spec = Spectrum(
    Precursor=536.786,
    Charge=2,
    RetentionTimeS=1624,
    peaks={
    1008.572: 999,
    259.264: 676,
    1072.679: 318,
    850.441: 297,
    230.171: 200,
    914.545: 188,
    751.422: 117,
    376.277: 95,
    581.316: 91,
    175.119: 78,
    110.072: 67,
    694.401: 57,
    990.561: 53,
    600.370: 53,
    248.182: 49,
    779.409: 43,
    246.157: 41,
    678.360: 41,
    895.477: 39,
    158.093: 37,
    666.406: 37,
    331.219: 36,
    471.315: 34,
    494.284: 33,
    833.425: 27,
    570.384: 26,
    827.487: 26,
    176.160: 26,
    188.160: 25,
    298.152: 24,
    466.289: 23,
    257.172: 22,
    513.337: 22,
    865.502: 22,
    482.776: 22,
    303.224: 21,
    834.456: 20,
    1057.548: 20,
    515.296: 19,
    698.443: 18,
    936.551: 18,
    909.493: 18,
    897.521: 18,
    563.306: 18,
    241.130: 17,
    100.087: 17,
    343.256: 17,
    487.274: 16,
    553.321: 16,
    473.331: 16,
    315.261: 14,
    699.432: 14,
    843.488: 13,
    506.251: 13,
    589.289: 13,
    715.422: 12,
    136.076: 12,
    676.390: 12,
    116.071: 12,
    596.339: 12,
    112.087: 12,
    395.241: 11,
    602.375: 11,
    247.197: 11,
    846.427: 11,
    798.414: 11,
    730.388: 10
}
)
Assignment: (+229.16)-TYSLGM(+15.99)R, probability 90%
Modified residues: a TMT 6/10/11-plex tag on the N-terminus and oxidation on M6 | Intensity explained: 20% | Backbone bonds with an ion: 6 of 6 | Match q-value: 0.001 | Residues the ladder does not order: none
Peak identities: 112.087 (imm R-NH3), 136.076 (imm Y), 158.093 (y1-NH3), 175.119 (y1), 230.171 (tag ion), 303.224 (a1), 331.219 (b1), 466.289 (a2), 494.284 (b2), 515.296 (y5-CH4SO), 553.321 (a3), 563.306 (b3-H2O), 581.316 (b3), 666.406 (a4), 676.390 (b4-H2O), 678.360 (y6-CH4SO), 694.401 (b4), 751.422 (b5), 834.456 (b6-CH4SO)

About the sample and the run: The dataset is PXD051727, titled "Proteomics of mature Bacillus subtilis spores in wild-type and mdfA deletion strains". This one is from Bacillus subtilis PY79. Experimental condition: strain: PY79; material: mature spores; extract: high pH reversed-phase peptide fraction; fraction: 3. Enzyme used for proteolysis: trypsin. The experiment used Orbitrap Fusion as its mass spectrometer.